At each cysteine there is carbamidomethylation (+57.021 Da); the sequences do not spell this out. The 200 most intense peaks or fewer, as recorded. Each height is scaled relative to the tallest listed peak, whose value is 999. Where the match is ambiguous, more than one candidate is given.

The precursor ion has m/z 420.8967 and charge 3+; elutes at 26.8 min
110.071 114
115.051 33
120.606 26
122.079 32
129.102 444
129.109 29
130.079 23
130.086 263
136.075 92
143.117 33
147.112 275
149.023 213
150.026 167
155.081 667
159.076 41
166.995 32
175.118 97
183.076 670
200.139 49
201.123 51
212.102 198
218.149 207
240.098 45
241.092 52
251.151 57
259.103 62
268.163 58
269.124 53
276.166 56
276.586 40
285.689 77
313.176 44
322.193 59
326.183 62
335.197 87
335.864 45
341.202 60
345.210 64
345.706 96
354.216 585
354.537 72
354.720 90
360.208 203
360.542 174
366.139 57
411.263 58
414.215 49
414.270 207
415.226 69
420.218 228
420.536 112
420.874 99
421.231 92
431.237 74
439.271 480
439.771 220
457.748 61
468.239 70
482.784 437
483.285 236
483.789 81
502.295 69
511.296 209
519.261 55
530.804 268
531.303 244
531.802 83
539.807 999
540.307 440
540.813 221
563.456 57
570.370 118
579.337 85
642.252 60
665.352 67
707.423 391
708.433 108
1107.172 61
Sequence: [Gln->pyro-Glu]-QAGGSGIHRPVAK [0.99]
Modifications: cyclisation to pyroglutamate on the N-terminus
Theoretical neutral mass: 1259.6735 Da
Cleavages seen: 9 of 12
Organism: Homo sapiens
Neutral mass: 1259.668 Da
Order not shown by the fragments: Q1-A2, G6-I7, P10-V11
Annotation:
110.071 H immonium
115.051 internal GG
129.102 y(1)-H2O
130.086 y(1)-NH3
147.112 y(1)
155.081 a(2)
183.076 b(2)
200.139 y(2)-H2O
201.123 y(2)-NH3
212.102 a(3)
218.149 y(2)
240.098 b(3)
251.151 internal IH
259.103 internal GGSG
268.163 internal PVA
285.689 y(5)²⁺
341.202 y(10)³⁺
345.706 y(6)-NH3²⁺
354.216 y(6)²⁺
354.720 y(6)²⁺ M+1
360.208 y(11)³⁺
360.542 y(11)³⁺ M+1
366.139 b(5)-H2O
414.270 y(4)
415.226 precursor-NH3³⁺
439.271 y(8)²⁺
439.771 y(8)²⁺ M+1
482.784 y(9)²⁺
483.285 y(9)²⁺ M+1
483.789 y(9)²⁺ M+2
502.295 y(10)-H2O²⁺
511.296 y(10)²⁺
530.804 y(11)-H2O²⁺
531.303 y(11)-H2O²⁺ M+1
531.802 y(11)-H2O²⁺ M+2
539.807 y(11)²⁺
540.307 y(11)²⁺ M+1
540.813 y(11)²⁺ M+2
570.370 y(5)
707.423 y(6)
708.433 y(6) M+1

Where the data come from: The specimen is from Homo sapiens. MS2 fragmentation method: HCD.